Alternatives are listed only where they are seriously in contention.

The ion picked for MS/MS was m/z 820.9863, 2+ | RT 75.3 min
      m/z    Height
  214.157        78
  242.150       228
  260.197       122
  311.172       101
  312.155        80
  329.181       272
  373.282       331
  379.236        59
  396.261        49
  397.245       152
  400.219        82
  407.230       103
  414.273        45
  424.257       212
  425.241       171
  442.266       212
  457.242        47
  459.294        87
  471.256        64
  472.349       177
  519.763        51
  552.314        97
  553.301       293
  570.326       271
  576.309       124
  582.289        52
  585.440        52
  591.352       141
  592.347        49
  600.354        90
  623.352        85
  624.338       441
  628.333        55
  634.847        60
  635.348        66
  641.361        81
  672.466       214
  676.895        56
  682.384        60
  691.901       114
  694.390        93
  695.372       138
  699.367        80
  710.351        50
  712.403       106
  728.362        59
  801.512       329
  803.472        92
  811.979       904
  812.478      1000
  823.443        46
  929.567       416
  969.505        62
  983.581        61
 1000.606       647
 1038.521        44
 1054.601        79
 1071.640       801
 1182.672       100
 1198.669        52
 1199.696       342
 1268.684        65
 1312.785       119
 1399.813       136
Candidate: QLSLEAAQQSIVLLK
Probability correct: 99%
Other candidates: -
Mods: none | Calculated mass: 1639.9509 Da | Error: +4.4 ppm | Share of listed intensity explained: 58% | Bonds covered: 8 of 14
Marked peaks:
214.16 a2
242.15 b2
260.20 y2
311.17 b3-18
312.16 b3-17
329.18 b3
373.28 y3
414.27 a4
424.26 b4-18
425.24 b4-17
442.27 b4
457.24 int QQSI
472.35 y4
553.30 b5-18
585.44 y5
591.35 y11-18(2+)
600.35 y11(2+)
624.34 b6-18
672.47 y6
691.90 y13-17(2+)
695.37 b7-18
811.98 precursor-18(2+)
812.48 precursor-17(2+)
969.51 b9
1038.52 b10-18
1182.67 y11-17
1199.70 y11
1268.68 b12
1312.79 y12
1399.81 y13

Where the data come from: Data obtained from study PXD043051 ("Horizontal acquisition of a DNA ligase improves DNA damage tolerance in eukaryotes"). This sample is of Adineta vaga origin. Sample details: material: whole animal soluble protein extract. Protein cleavage by trypsin. Mass spectrometer: timsTOF Pro.